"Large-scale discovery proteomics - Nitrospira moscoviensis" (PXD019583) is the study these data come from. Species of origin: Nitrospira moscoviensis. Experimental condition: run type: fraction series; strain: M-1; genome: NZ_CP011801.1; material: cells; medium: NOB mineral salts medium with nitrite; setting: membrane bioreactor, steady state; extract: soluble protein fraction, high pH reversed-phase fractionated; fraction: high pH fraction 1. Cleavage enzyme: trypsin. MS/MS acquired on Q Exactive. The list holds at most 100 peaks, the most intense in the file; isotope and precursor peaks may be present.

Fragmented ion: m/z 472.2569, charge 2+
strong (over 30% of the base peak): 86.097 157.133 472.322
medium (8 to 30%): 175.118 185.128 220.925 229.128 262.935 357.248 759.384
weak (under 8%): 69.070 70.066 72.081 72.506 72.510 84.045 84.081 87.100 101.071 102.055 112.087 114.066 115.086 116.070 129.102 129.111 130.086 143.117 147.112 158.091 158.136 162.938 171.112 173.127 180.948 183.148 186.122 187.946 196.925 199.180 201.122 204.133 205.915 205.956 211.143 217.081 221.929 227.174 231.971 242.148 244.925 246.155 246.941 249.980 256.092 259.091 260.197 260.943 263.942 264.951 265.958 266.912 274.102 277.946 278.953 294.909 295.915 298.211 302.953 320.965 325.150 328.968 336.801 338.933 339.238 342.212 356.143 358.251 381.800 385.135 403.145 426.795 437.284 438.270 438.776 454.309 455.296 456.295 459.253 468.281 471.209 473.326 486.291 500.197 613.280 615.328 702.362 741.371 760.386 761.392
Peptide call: AIGSEEPIK - 99%
Modifications: none
Calculated mass: 942.5022 Da
Error: -3.1 ppm
Explained intensity: 42%
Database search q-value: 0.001
From protein: Pyruvate carboxylase subunit B (pycB, A0A0K2G978)
Species: Nitrospira moscoviensis
Precursor neutral mass: 942.499 Da
Fragment ions: 147.11 y1+ +K | 260.20 y2+ +I | 357.25 y3+ +P | 486.29 y4+ +E | 615.33 y5+ +E | 702.36 y6+ +S | 759.38 y7+ +G | 185.13 b2+ +AI | 242.15 b3+ +G | 129.10 y1-H2O+ | 130.09 y1-NH3+ | 339.24 y3-H2O+ | 468.28 y4-H2O+ | 741.37 y7-H2O+ | 157.13 a2+ | 143.12 int. IG-CO | 171.11 int. IG | 183.15 int. PI-CO | 211.14 int. PI | 217.08 int. SE | 256.09 int. GSE-H2O | 259.09 int. EE | 274.10 int. GSE | 356.14 int. EEP | 403.15 int. GSEE | 70.07 imm P | 84.05 imm E-H2O | 84.08 imm K-NH3 | 86.10 imm L/I | 102.06 imm E | 87.10 imm L/I M+1 | 158.14 a2+ M+1 | 358.25 y3+ M+1 | 760.39 y7+ M+1 | 761.39 y7+ M+2